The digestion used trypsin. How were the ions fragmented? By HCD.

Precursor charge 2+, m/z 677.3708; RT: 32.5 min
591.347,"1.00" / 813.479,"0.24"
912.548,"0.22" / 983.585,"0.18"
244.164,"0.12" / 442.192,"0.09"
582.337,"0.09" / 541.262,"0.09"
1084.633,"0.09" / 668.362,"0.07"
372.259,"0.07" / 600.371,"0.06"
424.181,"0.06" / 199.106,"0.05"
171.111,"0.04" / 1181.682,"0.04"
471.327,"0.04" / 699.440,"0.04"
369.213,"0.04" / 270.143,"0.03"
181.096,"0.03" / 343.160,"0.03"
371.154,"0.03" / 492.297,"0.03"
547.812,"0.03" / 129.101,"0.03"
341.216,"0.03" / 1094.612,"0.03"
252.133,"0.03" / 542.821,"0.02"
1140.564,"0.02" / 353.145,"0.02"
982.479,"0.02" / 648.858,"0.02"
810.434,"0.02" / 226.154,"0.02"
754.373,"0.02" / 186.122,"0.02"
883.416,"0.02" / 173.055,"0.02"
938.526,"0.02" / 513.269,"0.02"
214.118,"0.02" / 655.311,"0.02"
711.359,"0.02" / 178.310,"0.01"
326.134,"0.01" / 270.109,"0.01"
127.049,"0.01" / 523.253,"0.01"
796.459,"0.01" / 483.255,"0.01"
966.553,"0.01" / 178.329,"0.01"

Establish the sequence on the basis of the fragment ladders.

Charge 2+ and m/z 677.3708 put the neutral mass of the precursor at 1352.727 Da.

y series read C-terminus first; origin at water plus a proton (19.018):
y2 244.164: +225.146 = tentatively K + P, order unknown
y3 372.259: +128.095 = K
y4 471.327: +99.068 = V
y5 600.371: +129.044 = E
y6 699.440: +99.069 = V
y7 813.479: +114.039 = N
y8 912.548: +99.069 = V
y9 983.585: +71.037 = A
y10 1084.633: +101.048 = T
y11 1181.682: +97.049 = P
The last y ion falls 172.05 short of MH+, which corresponds to tentatively D + G, order unknown

b ladder from the N-terminus, baseline proton = 1.007:
b2 173.055: +172.048 = tentatively D + G, order unknown
b3 270.109: +97.054 = P
b4 371.154: +101.045 = T
b5 442.192: +71.038 = A
b6 541.262: +99.070 = V
b7 655.311: +114.049 = N
b8 754.373: +99.062 = V
b9 883.416: +129.043 = E
b10 982.479: +99.063 = V
Last b -> MH+ - H2O (whole peptide): 353.24 = a stretch of undetermined residues

Reading, N- to C-terminus: <172.048>PTAVNVEVK<225.146> (unresolved stretches are given as masses).

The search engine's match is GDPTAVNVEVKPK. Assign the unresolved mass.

172.048: GD, 172.048 by calculation
225.146: PK, 225.148 by calculation
Whole peptide: calculated 1352.730 Da, measured 1352.727.

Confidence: confident, 99%
Fragment ions: 129.101 -> y1-H2O+ | 171.111 -> internal AV | 173.055 -> b2+ | 181.096 -> internal PT-H2O | 186.122 -> internal VN-CO | 199.106 -> internal PT | 214.118 -> internal VN | 226.154 -> y2-H2O+ | 244.164 -> y2+ | 252.133 -> internal PTA-H2O | 270.109 -> b3+ | 270.143 -> internal PTA | 341.216 -> y6-H2O++ | 343.160 -> a4+ | 353.145 -> b4-H2O+ | 369.213 -> internal PTAV | 371.154 -> b4+ | 372.259 -> y3+ | 424.181 -> b5-H2O+ | 442.192 -> b5+ | 471.327 -> y4+ | 483.255 -> internal PTAVN | 492.297 -> y9++ | 513.269 -> a6+ | 523.253 -> b6-H2O+ | 541.262 -> b6+ | 542.821 -> y10++ | 582.337 -> y11-H2O++ | 591.347 -> y11++ | 600.371 -> y5+ | 648.858 -> y12++ | 655.311 -> b7+ | 668.362 -> parent-H2O++ | 699.440 -> y6+ | 754.373 -> b8+ | 796.459 -> y7-NH3+ | 813.479 -> y7+ | 883.416 -> b9+ | 912.548 -> y8+ | 966.553 -> y9-NH3+ | 982.479 -> b10+ | 983.585 -> y9+ | 1084.633 -> y10+ | 1181.682 -> y11+